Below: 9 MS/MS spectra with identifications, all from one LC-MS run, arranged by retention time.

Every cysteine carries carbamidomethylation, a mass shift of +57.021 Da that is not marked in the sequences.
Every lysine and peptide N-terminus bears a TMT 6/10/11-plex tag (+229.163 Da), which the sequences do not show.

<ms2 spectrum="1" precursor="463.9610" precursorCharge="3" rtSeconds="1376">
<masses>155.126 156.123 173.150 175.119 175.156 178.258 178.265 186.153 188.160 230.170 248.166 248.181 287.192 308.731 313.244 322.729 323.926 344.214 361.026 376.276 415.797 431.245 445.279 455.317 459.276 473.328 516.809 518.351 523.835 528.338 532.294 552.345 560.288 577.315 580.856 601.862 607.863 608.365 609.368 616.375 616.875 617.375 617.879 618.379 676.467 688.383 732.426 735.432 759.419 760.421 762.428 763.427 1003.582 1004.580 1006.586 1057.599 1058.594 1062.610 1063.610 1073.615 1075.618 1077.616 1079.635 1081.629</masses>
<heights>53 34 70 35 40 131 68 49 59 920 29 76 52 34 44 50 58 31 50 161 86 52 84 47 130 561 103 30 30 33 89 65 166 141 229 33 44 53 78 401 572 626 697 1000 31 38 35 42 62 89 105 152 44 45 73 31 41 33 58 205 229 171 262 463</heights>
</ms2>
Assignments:
230.17: whole tag
287.19: b1
344.21: b2
376.28: y1
415.80: y3(2+)
431.25: b3
455.32: y2-H2O
459.28: b5(2+)
473.33: y2
523.84: y5(2+)
532.29: a4
552.35: y6(2+)
560.29: b4
Possible sequences: {"GGSEKPK": "90%"}
Theoretical neutral mass: 1388.8596 Da | Precursor error: +1.1 ppm | Bonds covered: 6 of 6

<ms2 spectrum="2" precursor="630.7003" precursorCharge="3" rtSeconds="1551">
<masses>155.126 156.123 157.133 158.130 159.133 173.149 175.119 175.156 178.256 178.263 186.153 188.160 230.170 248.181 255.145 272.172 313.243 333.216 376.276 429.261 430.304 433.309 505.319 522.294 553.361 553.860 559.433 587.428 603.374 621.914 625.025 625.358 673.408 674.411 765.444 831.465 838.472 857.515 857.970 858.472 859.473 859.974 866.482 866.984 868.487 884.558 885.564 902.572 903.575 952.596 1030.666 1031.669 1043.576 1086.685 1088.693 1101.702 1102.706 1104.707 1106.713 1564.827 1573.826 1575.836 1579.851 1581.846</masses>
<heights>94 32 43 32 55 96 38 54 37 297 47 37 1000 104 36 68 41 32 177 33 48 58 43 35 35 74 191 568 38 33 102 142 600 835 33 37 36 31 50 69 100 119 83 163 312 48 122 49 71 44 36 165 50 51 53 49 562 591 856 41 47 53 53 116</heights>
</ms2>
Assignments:
175.12: y1
230.17: whole tag
255.15: y2-NH3
272.17: y2
333.22: a1
429.26: y5(2+)
522.29: y7(2+)
625.03: p-NH3(3+)
625.36: p-NH3(3+) M+1
765.44: y9(2+)
857.52: y5
1043.58: y7
Possible sequences: {"MKEGENNKPR": "90%"}
Theoretical neutral mass: 1889.0762 Da | Precursor error: +1.5 ppm | Bonds covered: 5 of 9

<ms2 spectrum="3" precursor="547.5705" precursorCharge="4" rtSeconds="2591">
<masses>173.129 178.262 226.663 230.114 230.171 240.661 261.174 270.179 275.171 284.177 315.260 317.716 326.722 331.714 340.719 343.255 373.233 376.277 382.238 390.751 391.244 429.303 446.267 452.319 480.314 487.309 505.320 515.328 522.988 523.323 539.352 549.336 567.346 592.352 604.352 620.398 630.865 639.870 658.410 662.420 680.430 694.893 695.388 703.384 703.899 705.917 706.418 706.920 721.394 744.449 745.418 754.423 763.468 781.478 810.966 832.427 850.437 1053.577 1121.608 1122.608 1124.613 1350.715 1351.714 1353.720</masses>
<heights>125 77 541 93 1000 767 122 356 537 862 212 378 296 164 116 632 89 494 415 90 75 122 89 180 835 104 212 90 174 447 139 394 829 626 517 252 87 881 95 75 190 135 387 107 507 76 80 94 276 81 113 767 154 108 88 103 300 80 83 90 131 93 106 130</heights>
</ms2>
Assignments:
230.11: internal TQ
230.17: whole tag
240.66: b2(2+)
275.17: b3-H2O(2+)
284.18: b3(2+)
315.26: a1
331.71: b4-H2O(2+)
340.72: b4(2+)
343.26: b1
376.28: y1
382.24: b5-H2O(2+)
391.24: b5(2+)
429.30: internal AK
446.27: b6-H2O(2+)
452.32: a2
480.31: b2
487.31: y2-H2O
505.32: y2
539.35: a3
549.34: b3-H2O
567.35: b3
592.35: y3
604.35: y6(2+)
630.87: y7-H2O(2+)
639.87: y7(2+)
658.41: internal TQAK
662.42: b4-H2O
680.43: b4
694.89: y8-H2O(2+)
695.39: y8-NH3(2+)
703.38: y4-H2O
703.90: y8(2+)
721.39: y4
745.42: y9-H2O(2+)
754.42: y9(2+)
763.47: b5-H2O
781.48: b5
810.97: y10(2+)
832.43: y5-H2O
850.44: y5
Possible sequences: {"LHSLTQAKEESEK": "99%"}
Theoretical neutral mass: 2186.2515 Da | Precursor error: +0.6 ppm | Bonds covered: 12 of 12

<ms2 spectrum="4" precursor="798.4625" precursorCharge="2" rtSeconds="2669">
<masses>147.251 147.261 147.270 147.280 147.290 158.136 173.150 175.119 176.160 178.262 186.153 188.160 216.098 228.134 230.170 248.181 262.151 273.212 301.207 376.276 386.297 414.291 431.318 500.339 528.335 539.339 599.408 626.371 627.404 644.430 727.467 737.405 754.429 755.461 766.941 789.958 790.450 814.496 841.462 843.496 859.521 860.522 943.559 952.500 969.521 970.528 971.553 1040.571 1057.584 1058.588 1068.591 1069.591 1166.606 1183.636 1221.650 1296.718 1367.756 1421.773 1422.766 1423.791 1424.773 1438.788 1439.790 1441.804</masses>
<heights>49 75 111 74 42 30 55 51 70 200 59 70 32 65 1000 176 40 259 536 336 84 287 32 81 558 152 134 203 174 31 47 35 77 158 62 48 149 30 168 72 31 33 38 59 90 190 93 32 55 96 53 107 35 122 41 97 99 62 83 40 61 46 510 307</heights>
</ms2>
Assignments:
216.10: internal QS
228.13: internal LN
230.17: whole tag
273.21: a1
301.21: b1
376.28: y1
386.30: a2
414.29: b2
500.34: a3
528.34: b3
539.34: y2
599.41: a4
626.37: y3
627.40: b4
727.47: a5
737.41: y4-NH3
754.43: y4
755.46: b5
841.46: y5
952.50: y6-NH3
969.52: y6
1057.58: b8
1068.59: y7
Possible sequences: {"ALNVQSQSYK": "99%"}
Theoretical neutral mass: 1594.9085 Da | Precursor error: +1.2 ppm | Bonds covered: 9 of 9

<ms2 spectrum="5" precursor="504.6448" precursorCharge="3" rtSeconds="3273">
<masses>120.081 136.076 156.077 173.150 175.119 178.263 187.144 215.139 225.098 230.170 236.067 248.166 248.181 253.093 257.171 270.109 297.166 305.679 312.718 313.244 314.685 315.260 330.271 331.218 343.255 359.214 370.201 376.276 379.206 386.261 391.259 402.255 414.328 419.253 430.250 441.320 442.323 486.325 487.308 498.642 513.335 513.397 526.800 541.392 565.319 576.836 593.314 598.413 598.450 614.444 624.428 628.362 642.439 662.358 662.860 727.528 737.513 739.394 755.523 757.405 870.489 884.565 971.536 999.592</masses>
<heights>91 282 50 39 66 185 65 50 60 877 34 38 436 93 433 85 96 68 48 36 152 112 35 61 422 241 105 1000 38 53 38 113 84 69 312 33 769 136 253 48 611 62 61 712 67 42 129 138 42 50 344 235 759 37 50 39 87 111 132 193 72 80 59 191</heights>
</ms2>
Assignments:
187.14: internal TL-CO
215.14: internal TL
225.10: internal DH-CO
230.17: whole tag
253.09: internal DH
257.17: y2(2+)
305.68: y3-H2O(2+)
314.69: y3(2+)
315.26: a1
343.26: b1
370.20: y4-H2O(2+)
376.28: y1
379.21: y4(2+)
414.33: a2
442.32: b2
498.64: p-H2O(3+)
513.34: y2
513.40: a3
526.80: y7-H2O(2+)
541.39: b3
614.44: a4
624.43: b4-H2O
628.36: y3
642.44: b4
727.53: a5
737.51: b5-H2O
739.39: y4-H2O
755.52: b5
757.41: y4
870.49: y5
884.57: b6
971.54: y6
999.59: b7
Possible sequences: {"LVVTLEDHK": "99%"}
Theoretical neutral mass: 1510.9125 Da | Precursor error: +0.1 ppm | Bonds covered: 8 of 8

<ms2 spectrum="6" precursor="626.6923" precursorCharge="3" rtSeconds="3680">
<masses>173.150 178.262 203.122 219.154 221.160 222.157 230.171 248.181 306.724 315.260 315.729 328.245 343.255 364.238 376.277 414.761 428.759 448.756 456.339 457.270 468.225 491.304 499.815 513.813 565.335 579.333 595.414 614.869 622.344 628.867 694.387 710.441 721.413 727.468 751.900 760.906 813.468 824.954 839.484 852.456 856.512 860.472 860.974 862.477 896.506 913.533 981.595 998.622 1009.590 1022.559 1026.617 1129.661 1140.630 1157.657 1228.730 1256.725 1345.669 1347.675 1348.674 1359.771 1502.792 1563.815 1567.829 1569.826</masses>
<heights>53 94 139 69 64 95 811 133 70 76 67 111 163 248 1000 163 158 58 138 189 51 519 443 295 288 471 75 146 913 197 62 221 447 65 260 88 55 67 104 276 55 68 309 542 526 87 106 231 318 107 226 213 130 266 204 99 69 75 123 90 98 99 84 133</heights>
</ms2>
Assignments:
230.17: whole tag
306.72: b3(2+)
315.26: a1
343.26: b1
364.24: b4(2+)
376.28: y1
428.76: b5(2+)
448.76: b6-NH3(2+)
456.34: b2
457.27: b6(2+)
491.30: y2
513.81: b7(2+)
579.33: b8(2+)
595.41: b3-NH3
622.34: y3
628.87: b9(2+)
694.39: b10(2+)
710.44: b4-NH3
721.41: y4
727.47: b4
751.90: b11(2+)
839.48: b5-NH3
852.46: y5
856.51: b5
896.51: b6-NH3
913.53: b6
998.62: a7
1009.59: b7-NH3
1022.56: y7
1026.62: b7
1129.66: a8
1140.63: b8-NH3
1157.66: b8
1228.73: a9
1256.73: b9
1502.79: b11
Possible sequences: {"LIRDEGLMVMDK": "99%"}
Theoretical neutral mass: 1877.0520 Da | Precursor error: +1.6 ppm | Bonds covered: 11 of 11

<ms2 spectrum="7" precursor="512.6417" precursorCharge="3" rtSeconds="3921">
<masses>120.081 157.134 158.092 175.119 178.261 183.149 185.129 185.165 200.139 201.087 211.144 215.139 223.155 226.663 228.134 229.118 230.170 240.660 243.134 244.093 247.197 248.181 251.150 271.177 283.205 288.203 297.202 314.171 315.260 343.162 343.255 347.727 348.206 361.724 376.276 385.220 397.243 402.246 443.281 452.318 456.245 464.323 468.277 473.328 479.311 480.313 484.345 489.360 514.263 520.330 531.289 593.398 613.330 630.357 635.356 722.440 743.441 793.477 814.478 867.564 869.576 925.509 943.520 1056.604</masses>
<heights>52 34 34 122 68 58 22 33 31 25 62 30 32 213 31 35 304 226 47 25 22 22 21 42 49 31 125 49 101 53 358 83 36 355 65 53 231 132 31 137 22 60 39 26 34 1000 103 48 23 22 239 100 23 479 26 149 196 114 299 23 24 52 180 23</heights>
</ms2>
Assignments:
157.13: internal AI-CO
158.09: y1-NH3
175.12: y1
185.13: internal AI
200.14: internal NL-CO
201.09: internal EA
215.14: internal LE-CO
223.16: internal HL-CO
228.13: internal NL
229.12: internal VE
230.17: whole tag
240.66: b2(2+)
243.13: internal LE
244.09: internal EN
251.15: internal HL
271.18: y2-NH3
288.20: y2
297.20: b3(2+)
314.17: internal LEA
315.26: a1
343.16: internal VEN
343.26: b1
361.72: b4(2+)
385.22: y3-NH3
397.24: b5(2+)
402.25: y3
452.32: a2
456.25: internal IVEN
480.31: b2
514.26: y4-NH3
531.29: y4
593.40: b3
613.33: y5-NH3
630.36: y5
722.44: b4
743.44: y6
793.48: b5
814.48: y7
925.51: y8-H2O
943.52: y8
1056.60: y9
Possible sequences: {"LHLEAIVENLR": "99%"}
Theoretical neutral mass: 1534.9034 Da | Precursor error: -0.1 ppm | Bonds covered: 10 of 10

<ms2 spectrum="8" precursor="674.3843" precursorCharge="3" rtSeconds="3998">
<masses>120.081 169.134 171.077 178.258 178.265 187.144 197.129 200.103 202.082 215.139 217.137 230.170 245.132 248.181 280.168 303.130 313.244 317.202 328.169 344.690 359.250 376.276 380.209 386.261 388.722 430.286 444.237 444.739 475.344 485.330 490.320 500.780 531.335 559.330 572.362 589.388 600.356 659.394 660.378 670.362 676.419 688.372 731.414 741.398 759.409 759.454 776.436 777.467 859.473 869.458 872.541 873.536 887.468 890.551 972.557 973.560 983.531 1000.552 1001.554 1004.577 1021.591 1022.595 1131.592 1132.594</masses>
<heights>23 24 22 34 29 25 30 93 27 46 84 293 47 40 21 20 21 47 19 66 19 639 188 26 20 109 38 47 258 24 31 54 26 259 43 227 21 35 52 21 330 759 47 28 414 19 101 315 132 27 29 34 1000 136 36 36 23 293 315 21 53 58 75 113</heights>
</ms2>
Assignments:
187.14: internal LT-CO
197.13: internal LT-H2O
200.10: internal AQ
202.08: internal SN
215.14: internal LT
217.14: internal LM-CO
230.17: whole tag
245.13: internal LM
303.13: internal TSN
317.20: b1
359.25: y1-NH3
376.28: y1
430.29: b2
475.34: y2
531.34: a3
559.33: b3
572.36: y3-NH3
589.39: y3
659.39: y4-NH3
660.38: a4
670.36: b4-H2O
676.42: y4
688.37: b4
731.41: a5
741.40: b5-H2O
759.41: b5
759.45: y5-H2O
777.47: y5
859.47: a6
869.46: b6-H2O
872.54: y6-H2O
887.47: b6
890.55: y6
972.56: a7
973.56: a7 M+1
983.53: b7-NH3
1000.55: b7
1001.55: b7 M+1
1021.59: y7
1022.60: y7 M+1
1131.59: b8
Possible sequences: {"SLEEAQLMLTSNVK": "99%"}
Theoretical neutral mass: 2020.1280 Da | Precursor error: +1.5 ppm | Bonds covered: 13 of 13

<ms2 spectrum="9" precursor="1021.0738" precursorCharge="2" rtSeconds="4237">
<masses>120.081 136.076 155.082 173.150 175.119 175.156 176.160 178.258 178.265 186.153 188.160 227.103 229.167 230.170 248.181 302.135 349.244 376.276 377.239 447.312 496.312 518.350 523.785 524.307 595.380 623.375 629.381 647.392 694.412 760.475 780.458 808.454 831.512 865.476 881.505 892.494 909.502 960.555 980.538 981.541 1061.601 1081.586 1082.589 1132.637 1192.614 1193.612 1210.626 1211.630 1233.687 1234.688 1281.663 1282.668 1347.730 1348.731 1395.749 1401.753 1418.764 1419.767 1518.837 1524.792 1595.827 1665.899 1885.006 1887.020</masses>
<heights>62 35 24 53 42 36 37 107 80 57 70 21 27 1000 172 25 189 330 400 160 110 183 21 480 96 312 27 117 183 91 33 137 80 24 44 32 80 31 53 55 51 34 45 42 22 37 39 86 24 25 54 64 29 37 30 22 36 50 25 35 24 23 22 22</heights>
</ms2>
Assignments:
120.08: immonium F
230.17: whole tag
302.14: internal ATE
349.24: a1
376.28: y1
377.24: b1
447.31: y2
496.31: a2
518.35: y3
524.31: b2
595.38: a3
623.38: b3
629.38: y4-H2O
647.39: y4
694.41: b4
760.48: y5
780.46: a5
808.45: b5
831.51: y6
881.51: a6
909.50: b6
960.56: y7
980.54: b7
981.54: b7 M+1
1061.60: y8
1081.59: b8
1082.59: b8 M+1
1132.64: y9
1192.61: b9-H2O
1193.61: b9-NH3
1210.63: b9
1233.69: y10
1234.69: y10 M+1
1281.66: b10
1282.67: b10 M+1
1347.73: y11
1348.73: y11 M+1
1418.76: y12
1419.77: y12 M+1
Possible sequences: {"FFVANTATEALEAAK": "99%"}
Theoretical neutral mass: 2040.1297 Da | Precursor error: +1.6 ppm | Bonds covered: 14 of 14

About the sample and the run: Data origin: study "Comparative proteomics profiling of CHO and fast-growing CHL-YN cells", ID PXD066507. The origin of the sample is Cricetulus griseus. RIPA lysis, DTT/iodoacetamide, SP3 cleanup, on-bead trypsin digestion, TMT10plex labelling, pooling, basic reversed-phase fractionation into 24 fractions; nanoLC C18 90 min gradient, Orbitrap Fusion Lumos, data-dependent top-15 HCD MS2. Conditions of this sample: tmt channels: CHO-K1-IgG cells, CHL-YN-IgG cells, lung tissue (triplicates); fraction: 12. Protease used: trypsin. Setup: Orbitrap Fusion Lumos, HCD.